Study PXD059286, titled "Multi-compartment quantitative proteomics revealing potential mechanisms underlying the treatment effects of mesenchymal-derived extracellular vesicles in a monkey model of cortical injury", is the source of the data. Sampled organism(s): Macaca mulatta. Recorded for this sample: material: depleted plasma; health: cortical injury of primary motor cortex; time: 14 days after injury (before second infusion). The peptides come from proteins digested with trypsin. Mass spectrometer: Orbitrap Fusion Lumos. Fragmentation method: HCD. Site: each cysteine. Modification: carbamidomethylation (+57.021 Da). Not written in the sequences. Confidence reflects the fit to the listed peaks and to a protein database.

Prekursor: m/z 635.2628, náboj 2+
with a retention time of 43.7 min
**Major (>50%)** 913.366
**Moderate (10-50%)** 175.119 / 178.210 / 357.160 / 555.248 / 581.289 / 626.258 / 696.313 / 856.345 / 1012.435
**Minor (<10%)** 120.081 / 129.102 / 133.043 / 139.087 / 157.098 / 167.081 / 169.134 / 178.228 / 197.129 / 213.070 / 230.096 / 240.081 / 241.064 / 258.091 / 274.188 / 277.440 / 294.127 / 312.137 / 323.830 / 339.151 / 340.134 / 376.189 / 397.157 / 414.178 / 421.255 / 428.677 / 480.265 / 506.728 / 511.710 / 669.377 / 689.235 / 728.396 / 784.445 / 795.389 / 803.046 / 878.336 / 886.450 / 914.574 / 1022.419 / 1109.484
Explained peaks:
175.119: y1 +R
274.188: y2 +V
421.255: y3 +F
581.289: y4 +C
696.313: y5 +D
856.345: y6 +C
428.677: y6 2+
913.366: y7 +G
1012.435: y8 +V
506.728: y8 2+
1109.484: y9 +P
555.248: y9 2+
258.091: b2 +CP
357.160: b3 +V
414.178: b4 +G
689.235: b6 +CD
240.081: b2-H2O
339.151: b3-H2O
133.043: a1
230.096: a2
626.258: precursor-H2O 2+
129.102: int. VG-CO
157.098: int. VG
169.134: int. PV-CO
197.129: int. PV
120.081: immonium F
Leading candidate: CPVGCDCFVR (99%)
Mods: only the fixed ones
Molecular formula: C51H80N16O16S3
Calculated mass: 1268.5100 Da
Error: +0.8 ppm
Matched intensity: 84%
Bond coverage: 9 of 9
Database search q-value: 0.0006
Measured neutral mass: 1268.511 Da